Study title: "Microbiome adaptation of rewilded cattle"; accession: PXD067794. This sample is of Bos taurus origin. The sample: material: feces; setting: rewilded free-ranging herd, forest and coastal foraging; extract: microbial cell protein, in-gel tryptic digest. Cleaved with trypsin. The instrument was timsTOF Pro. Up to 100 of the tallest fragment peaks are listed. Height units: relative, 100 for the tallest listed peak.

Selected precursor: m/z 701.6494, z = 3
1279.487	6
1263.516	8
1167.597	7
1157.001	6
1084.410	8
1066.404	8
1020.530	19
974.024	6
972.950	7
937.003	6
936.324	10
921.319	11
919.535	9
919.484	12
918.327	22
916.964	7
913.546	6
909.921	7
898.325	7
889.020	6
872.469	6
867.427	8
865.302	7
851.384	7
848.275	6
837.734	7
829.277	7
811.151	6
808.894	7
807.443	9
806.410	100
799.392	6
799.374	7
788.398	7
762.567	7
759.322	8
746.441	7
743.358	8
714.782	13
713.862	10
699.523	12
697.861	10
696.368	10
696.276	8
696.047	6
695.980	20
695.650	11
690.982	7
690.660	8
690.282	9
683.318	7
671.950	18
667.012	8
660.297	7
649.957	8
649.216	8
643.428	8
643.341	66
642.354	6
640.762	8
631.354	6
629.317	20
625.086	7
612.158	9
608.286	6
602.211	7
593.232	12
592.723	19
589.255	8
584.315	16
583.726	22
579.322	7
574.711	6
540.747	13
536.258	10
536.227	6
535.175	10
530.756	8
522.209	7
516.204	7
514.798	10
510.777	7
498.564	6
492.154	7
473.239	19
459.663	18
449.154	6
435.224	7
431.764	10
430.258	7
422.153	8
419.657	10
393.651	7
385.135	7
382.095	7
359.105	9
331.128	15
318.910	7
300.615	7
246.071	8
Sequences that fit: {"ASENSEC(+57.02)SAFTLYGIYYK": "99%"}
Mods: carbamidomethylation on C7; Molecular formula: C94H135N21O32S; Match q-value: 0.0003; From protein: Colipase (CLPS, A0JNQ7); Location: 60-77; Protein's organism: Bos taurus
Peak labels: 385.135 b4-NH3; 435.224 internal TLYG; 473.239 y3; 510.777 y8 2+; 584.315 y9 2+; 643.341 y5; 695.650 precursor-H2O 3+; 695.980 precursor-NH3 3+; 743.358 y12 2+; 799.374 y13-NH3 2+; 806.410 y6; 848.275 b8-NH3; 851.384 y14 2+; 865.302 b8; 918.327 b9-H2O; 919.484 y7; 936.324 b9; 972.950 y16 2+; 1020.530 y8; 1167.597 y9